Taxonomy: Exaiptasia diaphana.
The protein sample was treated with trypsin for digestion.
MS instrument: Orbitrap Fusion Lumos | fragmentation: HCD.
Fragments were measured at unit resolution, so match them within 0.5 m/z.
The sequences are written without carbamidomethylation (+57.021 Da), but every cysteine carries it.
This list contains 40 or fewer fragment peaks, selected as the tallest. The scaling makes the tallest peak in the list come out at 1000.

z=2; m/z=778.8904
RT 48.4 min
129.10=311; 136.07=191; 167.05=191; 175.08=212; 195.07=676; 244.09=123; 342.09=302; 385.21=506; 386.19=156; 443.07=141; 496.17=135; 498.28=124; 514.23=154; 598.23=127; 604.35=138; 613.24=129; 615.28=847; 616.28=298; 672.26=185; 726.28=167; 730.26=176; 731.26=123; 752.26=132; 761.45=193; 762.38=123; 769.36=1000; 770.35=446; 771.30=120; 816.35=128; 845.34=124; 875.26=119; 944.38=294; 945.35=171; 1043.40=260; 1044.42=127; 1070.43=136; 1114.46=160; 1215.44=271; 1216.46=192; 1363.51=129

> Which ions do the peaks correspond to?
{"175.08": "y1", "615.28": "y5", "730.26": "y6", "845.34": "y7", "944.38": "y8", "1043.40": "y9", "1114.46": "y10", "1215.44": "y11", "195.07": "b2", "342.09": "b3", "443.07": "b4", "514.23": "b5", "613.24": "b6", "598.23": "y5-NH3", "496.17": "b5-H2O", "167.05": "a2", "616.28": "y5 isotope", "945.35": "y8 isotope", "1044.42": "y9 isotope", "1216.46": "y11 isotope"}

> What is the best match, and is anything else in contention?
1. GHFTAVVDDPETLR (prob. 99%)